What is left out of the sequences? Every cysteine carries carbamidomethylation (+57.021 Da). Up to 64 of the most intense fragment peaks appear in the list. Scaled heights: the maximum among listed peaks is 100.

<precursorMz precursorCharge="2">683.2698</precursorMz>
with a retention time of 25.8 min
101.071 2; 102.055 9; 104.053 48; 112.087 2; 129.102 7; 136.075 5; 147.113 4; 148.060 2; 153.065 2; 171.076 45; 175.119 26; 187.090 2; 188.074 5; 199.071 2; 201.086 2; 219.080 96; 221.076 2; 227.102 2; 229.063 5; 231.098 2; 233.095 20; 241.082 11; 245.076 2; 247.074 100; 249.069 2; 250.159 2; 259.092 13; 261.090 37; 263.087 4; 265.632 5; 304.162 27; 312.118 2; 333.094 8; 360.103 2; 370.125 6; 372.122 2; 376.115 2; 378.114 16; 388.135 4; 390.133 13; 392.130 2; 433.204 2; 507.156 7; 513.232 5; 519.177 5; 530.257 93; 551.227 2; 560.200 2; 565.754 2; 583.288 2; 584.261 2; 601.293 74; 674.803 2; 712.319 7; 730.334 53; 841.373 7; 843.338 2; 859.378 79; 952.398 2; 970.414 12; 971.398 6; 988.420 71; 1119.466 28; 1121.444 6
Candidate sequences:
#1 DMMEEEAPEER (99%)
Modified residues: none
Monoisotopic mass: 1364.5224 Da
Error: +1.9 ppm
Matched intensity: 89%
Cleavages seen: 9 of 10
Fragment assignments:
102.055 → immonium E
104.053 → immonium M
112.087 → immonium R-NH3
175.119 → y1
201.086 → EA internal
219.080 → a2
227.102 → PE internal
229.063 → b2-H2O
231.098 → EE-CO internal
233.095 → ME-CO internal
241.082 → EE-H2O internal
247.074 → b2
259.092 → EE internal
261.090 → ME internal
263.087 → MM internal
304.162 → y2
360.103 → b3-H2O
370.125 → EEE-H2O internal
372.122 → MEE-H2O internal
378.114 → b3
388.135 → EEE internal
390.133 → MEE internal
392.130 → MME internal
433.204 → y3
507.156 → b4
513.232 → y4-NH3
519.177 → MEEE internal
530.257 → y4
551.227 → y9-H2O++
583.288 → y5-H2O
601.293 → y5
712.319 → y6-H2O
730.334 → y6
841.373 → y7-H2O
859.378 → y7
970.414 → y8-H2O
971.398 → y8-NH3
988.420 → y8
1119.466 → y9

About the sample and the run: Sample from Homo sapiens. Sample conditions: strain: LoVo. enzyme=trypsin. Ion dissociation was performed by HCD.